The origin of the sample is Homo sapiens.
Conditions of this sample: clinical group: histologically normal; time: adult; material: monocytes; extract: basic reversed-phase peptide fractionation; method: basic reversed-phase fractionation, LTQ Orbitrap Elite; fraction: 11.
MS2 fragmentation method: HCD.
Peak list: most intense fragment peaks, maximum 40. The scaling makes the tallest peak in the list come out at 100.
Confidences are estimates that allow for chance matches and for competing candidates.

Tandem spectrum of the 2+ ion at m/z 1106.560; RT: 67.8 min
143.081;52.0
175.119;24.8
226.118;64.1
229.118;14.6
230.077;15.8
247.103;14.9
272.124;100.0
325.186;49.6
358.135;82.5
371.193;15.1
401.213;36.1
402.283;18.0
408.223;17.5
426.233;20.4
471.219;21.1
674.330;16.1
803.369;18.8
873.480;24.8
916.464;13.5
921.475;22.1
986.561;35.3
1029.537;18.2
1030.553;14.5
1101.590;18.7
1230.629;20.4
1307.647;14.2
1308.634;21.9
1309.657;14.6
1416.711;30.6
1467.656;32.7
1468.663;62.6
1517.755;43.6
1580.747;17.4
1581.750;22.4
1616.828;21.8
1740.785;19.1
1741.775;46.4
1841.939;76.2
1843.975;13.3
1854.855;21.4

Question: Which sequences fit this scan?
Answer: [Carbamyl]-VEVPQVTWEDIGGLEDVKR (90%)

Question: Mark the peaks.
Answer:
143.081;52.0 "b1"
175.119;24.8 "y1"
226.118;64.1 "PQ internal"
229.118;14.6 "EV internal"
230.077;15.8 "unassigned"
247.103;14.9 "unassigned"
272.124;100.0 "b2"
325.186;49.6 "VPQ internal"
358.135;82.5 "unassigned"
371.193;15.1 "b3"
401.213;36.1 "unassigned"
402.283;18.0 "y3"
408.223;17.5 "unassigned"
426.233;20.4 "PQVT internal"
471.219;21.1 "unassigned"
674.330;16.1 "unassigned"
803.369;18.8 "unassigned"
873.480;24.8 "y8"
916.464;13.5 "unassigned"
921.475;22.1 "y16^2"
986.561;35.3 "y9"
1029.537;18.2 "unassigned"
1030.553;14.5 "unassigned"
1101.590;18.7 "y10"
1230.629;20.4 "y11"
1307.647;14.2 "unassigned"
1308.634;21.9 "unassigned"
1309.657;14.6 "unassigned"
1416.711;30.6 "y12"
1467.656;32.7 "unassigned"
1468.663;62.6 "unassigned"
1517.755;43.6 "y13"
1580.747;17.4 "unassigned"
1581.750;22.4 "unassigned"
1616.828;21.8 "y14"
1740.785;19.1 "unassigned"
1741.775;46.4 "unassigned"
1841.939;76.2 "y16"
1843.975;13.3 "unassigned"
1854.855;21.4 "unassigned"

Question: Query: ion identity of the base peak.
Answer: The peak at m/z 272.124 belongs to b2, i.e. the first 2 residues (VE), charge 1+.